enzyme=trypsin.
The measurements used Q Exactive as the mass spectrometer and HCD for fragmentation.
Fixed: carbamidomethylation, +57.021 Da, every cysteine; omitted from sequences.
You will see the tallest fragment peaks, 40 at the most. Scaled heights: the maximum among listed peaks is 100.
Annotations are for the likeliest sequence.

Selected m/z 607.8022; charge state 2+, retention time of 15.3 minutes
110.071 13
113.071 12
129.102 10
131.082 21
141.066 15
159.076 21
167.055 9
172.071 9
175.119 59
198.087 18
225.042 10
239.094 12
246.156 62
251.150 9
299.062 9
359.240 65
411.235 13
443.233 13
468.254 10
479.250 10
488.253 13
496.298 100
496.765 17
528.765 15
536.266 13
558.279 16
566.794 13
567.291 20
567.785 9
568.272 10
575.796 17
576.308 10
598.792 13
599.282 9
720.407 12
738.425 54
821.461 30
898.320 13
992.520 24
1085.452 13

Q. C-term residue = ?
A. Arginine, R.

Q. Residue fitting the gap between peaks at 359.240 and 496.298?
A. Measured gap 137.058 versus residue mass 137.059: a match to histidine (H).

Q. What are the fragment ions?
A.
y1+	175.119
y2+	246.156
y3+	359.240
y4+	496.298
y6+	738.425
y7++	443.233
y9++	528.765
b2+	159.076
y7-CH4SO+	821.461
y7-CH4SO++	411.235
y9-CH4SO+	992.520
y9-CH4SO++	496.765
b2-H2O+	141.066
b3-H2O+	198.087
a2+	131.082
parent-H2O++	598.792
parent-NH3++	599.282
GN internal	172.071
LH internal	251.150
imm. H	110.071

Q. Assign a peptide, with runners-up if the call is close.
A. GTGNM[+15.9949]ELHLAR
Confidence: 99%

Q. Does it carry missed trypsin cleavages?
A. Missed sites: 0.

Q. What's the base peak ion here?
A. mz=496.298; ion=y4+; description=the last 4 residues (HLAR), charge 1+

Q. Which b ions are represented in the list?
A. b2.

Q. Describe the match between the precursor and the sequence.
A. We calculate m/z 607.8010, so the error is +2.0 ppm.